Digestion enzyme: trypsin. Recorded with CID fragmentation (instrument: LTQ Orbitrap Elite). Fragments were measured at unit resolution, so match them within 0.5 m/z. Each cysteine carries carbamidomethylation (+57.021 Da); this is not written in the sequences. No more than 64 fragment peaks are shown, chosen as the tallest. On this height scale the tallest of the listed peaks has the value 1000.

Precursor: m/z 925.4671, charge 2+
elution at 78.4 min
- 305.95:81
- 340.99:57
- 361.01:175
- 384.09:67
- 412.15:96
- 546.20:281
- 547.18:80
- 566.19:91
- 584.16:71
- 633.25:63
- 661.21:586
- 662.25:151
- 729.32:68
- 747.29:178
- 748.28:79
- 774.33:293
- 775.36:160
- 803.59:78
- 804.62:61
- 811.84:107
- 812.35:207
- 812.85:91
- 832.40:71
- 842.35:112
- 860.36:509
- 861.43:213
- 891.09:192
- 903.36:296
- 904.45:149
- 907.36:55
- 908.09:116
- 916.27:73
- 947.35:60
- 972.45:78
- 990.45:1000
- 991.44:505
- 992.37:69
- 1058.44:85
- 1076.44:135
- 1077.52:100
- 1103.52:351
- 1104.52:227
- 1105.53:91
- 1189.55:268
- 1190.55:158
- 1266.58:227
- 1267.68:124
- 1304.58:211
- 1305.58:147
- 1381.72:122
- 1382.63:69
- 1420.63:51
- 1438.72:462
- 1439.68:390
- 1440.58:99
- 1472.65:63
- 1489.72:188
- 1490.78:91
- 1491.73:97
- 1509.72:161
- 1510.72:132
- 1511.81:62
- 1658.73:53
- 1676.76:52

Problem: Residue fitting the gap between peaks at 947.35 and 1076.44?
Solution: Observed difference: 129.09. Matching residue: glutamate (E). Residue mass: 129.04.

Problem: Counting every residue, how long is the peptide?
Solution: The peptide is 18 residues long.

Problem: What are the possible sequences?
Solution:
#1 AGVLAGDYISEIDGQSVR (99%)

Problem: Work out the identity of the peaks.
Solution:
384.09: a5
412.15: b5
546.20: y5
547.18: y5 M+1
566.19: b7-H2O
584.16: b7
661.21: y6
662.25: y6 M+1
729.32: b8-H2O
747.29: b8
748.28: b8 M+1
774.33: y7
775.36: y7 M+1
812.35: y15++
832.40: a9
842.35: b9-H2O
860.36: b9
903.36: y8
904.45: y8 M+1
916.27: precursor-H2O++
947.35: b10
972.45: y9-H2O
990.45: y9
991.44: y9 M+1
1058.44: b11-H2O
1076.44: b11
1077.52: b11 M+1
1103.52: y10
1104.52: y10 M+1
1189.55: b12
1190.55: b12 M+1
1266.58: y11
1267.68: y11 M+1
1304.58: b13
1305.58: b13 M+1
1381.72: y12
1382.63: y12 M+1
1420.63: y13-H2O
1438.72: y13
1439.68: y13 M+1
1472.65: b15-NH3
1489.72: b15
1490.78: b15 M+1
1491.73: y14-H2O
1509.72: y14
1510.72: y14 M+1
1658.73: b17-NH3

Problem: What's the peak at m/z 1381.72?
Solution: That's y12 at m/z 1381.72, in other words the last 12 residues (DYISEIDGQSVR), charge 1+.

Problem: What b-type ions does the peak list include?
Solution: b5, b7, b8, b9, b10, b11, b12, b13 and b15.

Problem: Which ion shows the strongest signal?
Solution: You are looking at y9 at m/z 990.45, which corresponds to the last 9 residues (SEIDGQSVR), charge 1+.